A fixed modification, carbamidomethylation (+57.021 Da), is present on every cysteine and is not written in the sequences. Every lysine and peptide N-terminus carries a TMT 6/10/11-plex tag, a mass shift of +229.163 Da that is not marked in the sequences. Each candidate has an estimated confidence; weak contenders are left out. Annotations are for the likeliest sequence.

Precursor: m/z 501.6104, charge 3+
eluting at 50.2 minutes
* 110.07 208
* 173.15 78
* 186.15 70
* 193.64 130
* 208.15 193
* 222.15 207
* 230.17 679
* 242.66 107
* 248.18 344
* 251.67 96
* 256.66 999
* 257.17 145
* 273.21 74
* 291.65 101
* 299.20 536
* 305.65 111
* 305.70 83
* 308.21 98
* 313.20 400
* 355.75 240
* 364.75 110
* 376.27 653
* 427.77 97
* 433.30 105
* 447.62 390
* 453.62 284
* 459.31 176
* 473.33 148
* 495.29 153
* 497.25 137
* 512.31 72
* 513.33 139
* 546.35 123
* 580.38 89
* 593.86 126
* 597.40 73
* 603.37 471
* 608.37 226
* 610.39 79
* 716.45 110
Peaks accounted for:
ion	m/z
y1	376.27
b1^2+	193.64
b2^2+	222.15
b3^2+	305.65
y2-CH4SO	459.31
y3-CH4SO	546.35
y4-CH4SO	603.37
y5-CH4SO	716.45
b3-H3PO4	512.31
b3-H3PO4^2+	256.66
b4-H3PO4^2+	313.20
tag ion	230.17
Leading candidate: RGS[Phospho]LLGSM[Oxidation]K (confidence 95%)
Modified residues: phosphorylation on S3 and oxidation on M8 | Calculated mass: 1501.8093 Da | Precursor error: +0.0 ppm | Intensity explained: 48% | Observed mass: 1501.809 Da

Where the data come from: The sample was taken from Homo sapiens. The sample: strain: HuCCT1; material: biliary tract cancer cells; extract: IMAC phosphopeptide enrichment. Proteolysis was carried out with trypsin. The mass spectrometer used for acquisition was Q Exactive.